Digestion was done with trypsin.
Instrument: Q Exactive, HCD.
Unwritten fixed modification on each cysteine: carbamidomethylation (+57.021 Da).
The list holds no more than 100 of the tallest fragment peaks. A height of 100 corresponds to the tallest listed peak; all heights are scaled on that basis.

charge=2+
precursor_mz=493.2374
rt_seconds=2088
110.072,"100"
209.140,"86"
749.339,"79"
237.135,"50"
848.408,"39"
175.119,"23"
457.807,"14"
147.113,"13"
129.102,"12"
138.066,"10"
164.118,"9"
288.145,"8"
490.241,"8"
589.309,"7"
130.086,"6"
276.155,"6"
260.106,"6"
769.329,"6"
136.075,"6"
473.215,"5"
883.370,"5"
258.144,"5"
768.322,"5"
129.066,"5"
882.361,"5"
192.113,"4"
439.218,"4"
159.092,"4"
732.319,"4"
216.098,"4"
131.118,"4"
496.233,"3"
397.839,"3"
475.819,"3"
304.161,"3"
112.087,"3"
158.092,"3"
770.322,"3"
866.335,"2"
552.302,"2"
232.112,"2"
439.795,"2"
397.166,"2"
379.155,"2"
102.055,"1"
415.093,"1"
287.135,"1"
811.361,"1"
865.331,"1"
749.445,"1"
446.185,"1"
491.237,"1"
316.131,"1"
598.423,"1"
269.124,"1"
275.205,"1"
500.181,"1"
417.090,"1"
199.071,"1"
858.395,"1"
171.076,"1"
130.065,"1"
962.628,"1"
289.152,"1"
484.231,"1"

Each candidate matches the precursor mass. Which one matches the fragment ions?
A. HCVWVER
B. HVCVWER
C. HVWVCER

HVCVWER, choice B. Match counts for b and y ions: 6 for A, 10 for B and 6 for C.

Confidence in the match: 99%
Peak labels: 102.055 [immonium E], 110.072 [immonium H], 112.087 [immonium R-NH3], 158.092 [y1-NH3], 159.092 [immonium W], 175.119 [y1], 209.140 [a2], 232.112 [int(VC-CO)], 237.135 [b2], 260.106 [int(VC)], 287.135 [y2-NH3], 304.161 [y2], 316.131 [int(WE)], 379.155 [b3-H2O], 397.166 [b3], 446.185 [int(CVW)], 473.215 [y3-NH3], 484.231 [precursor-H2O^2], 490.241 [y3], 496.233 [b4], 589.309 [y4], 732.319 [y5-NH3], 749.339 [y5], 811.361 [b6], 848.408 [y6]